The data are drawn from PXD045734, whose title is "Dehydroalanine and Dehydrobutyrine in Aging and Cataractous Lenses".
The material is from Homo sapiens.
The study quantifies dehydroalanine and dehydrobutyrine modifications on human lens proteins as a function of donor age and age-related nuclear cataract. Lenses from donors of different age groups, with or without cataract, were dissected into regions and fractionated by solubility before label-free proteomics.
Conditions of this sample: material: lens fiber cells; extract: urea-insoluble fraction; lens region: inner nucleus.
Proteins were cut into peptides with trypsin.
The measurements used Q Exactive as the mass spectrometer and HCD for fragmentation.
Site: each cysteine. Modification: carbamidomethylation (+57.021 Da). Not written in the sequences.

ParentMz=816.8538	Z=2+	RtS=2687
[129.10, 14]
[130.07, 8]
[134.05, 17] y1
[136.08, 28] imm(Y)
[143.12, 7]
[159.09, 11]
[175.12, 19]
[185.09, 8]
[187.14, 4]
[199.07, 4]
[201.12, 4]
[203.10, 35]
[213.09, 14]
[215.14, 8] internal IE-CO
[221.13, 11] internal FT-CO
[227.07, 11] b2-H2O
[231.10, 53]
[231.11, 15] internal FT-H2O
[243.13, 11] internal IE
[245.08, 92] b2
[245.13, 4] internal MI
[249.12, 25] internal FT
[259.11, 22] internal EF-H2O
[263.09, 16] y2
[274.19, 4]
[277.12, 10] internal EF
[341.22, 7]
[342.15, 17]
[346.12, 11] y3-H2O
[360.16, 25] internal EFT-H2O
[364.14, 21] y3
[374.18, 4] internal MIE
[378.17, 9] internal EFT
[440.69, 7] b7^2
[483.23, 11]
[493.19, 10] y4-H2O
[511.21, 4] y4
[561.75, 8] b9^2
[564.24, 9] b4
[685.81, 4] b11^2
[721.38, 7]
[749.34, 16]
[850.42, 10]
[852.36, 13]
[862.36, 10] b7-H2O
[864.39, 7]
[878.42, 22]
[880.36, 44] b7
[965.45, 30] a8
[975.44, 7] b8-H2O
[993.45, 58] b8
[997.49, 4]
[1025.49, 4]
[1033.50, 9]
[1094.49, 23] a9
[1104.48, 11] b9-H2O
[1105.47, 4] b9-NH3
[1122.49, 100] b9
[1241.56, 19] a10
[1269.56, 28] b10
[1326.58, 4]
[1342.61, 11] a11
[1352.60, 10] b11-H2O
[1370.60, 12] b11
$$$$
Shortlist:
- EDYRGQMIEFTED (0.99)
Mods: none | Chemical formula: C69H101N17O27S | Monoisotopic mass: 1631.6774 Da | Explained intensity: 70% | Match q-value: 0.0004 | Species: Homo sapiens | Residues the ladder does not order: E1-D2, Y3-R4, G5-M7